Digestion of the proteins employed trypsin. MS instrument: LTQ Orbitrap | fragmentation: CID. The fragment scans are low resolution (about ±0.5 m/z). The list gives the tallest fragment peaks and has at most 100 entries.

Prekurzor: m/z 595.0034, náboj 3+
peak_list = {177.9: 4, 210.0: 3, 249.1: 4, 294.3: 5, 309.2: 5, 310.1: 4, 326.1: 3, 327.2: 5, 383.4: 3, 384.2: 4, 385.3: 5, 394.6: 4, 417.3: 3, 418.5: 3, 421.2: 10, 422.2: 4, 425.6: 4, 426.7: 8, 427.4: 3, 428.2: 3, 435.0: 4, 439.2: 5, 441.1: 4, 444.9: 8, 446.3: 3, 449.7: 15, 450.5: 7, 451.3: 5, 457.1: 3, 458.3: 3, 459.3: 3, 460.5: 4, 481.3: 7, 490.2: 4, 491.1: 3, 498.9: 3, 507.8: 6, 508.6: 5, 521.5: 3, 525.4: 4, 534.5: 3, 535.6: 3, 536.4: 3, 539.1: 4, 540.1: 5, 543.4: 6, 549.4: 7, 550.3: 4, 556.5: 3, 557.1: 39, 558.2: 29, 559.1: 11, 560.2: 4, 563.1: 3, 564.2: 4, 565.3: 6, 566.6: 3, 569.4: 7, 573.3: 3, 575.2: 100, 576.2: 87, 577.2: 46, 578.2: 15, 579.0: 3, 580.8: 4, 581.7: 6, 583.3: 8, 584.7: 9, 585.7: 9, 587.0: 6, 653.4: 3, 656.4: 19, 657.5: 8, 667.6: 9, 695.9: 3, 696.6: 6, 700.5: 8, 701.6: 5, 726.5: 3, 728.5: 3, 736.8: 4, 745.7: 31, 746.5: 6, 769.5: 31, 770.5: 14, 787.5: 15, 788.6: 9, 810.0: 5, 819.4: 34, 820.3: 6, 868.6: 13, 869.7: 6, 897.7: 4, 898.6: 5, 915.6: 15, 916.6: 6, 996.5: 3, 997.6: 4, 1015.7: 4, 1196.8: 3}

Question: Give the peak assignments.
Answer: 700.5 [y6]; 787.5 [y7]; 915.6 [y8]; 543.4 [b5]; 656.4 [b6]; 769.5 [b7]; 868.6 [b8]; 1196.8 [b11]; 667.6 [b12++]; 695.9 [b13++]; 745.7 [b14++]; 819.4 [b15++]; 569.4 [y5-H2O]; 657.5 [b6 M+1]; 770.5 [b7 M+1]; 788.6 [y7 M+1]; 869.7 [b8 M+1]; 916.6 [y8 M+1]

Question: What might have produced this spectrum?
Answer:
* RNNGTLLVQSLHGVFK: 99%

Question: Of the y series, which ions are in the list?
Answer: y6, y7 and y8.

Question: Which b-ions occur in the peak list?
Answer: b5, b6, b7, b8, b11, b12, b13, b14 and b15.